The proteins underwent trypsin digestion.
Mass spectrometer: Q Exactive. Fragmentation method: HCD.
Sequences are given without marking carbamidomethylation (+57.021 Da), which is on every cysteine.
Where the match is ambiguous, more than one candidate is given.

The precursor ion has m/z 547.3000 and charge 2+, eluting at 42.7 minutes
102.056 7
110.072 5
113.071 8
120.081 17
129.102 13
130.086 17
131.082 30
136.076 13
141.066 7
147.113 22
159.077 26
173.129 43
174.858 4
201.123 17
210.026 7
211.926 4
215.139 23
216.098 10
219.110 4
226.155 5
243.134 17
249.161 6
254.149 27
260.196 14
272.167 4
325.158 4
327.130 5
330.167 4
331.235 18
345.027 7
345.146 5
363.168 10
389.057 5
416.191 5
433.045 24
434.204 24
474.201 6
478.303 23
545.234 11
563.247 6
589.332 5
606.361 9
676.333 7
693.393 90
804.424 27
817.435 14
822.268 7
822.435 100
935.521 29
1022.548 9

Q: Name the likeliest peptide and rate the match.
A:
1. ASLESQFAIK (confidence 99%)

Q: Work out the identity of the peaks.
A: 102.056 Imm-E | 120.081 Imm-F | 129.102 y(1)-H2O | 130.086 y(1)-NH3 | 131.082 a(2) | 141.066 b(2)-H2O | 147.113 y(1) | 159.077 b(2) | 173.129 internal-SL-CO | 201.123 internal-SL | 215.139 internal-LE-CO | 216.098 internal-SQ | 243.134 internal-LE | 254.149 b(3)-H2O | 260.196 y(2) | 330.167 internal-SLE | 331.235 y(3) | 363.168 internal-SQF | 434.204 internal-SQFA | 478.303 y(4) | 589.332 y(5)-NH3 | 606.361 y(5) | 693.393 y(6) | 804.424 y(7)-H2O | 822.435 y(7) | 935.521 y(8) | 1022.548 y(9)

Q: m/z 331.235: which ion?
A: The annotation at m/z 331.235 is y(3), which stands for the last 3 residues (AIK), charge 1+.

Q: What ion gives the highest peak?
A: Ion y(7) is the peak at m/z 822.435: the last 7 residues (ESQFAIK), charge 1+.

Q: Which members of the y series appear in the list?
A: y1, y2, y3, y4, y5, y6, y7, y8 and y9.

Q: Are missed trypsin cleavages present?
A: No missed sites.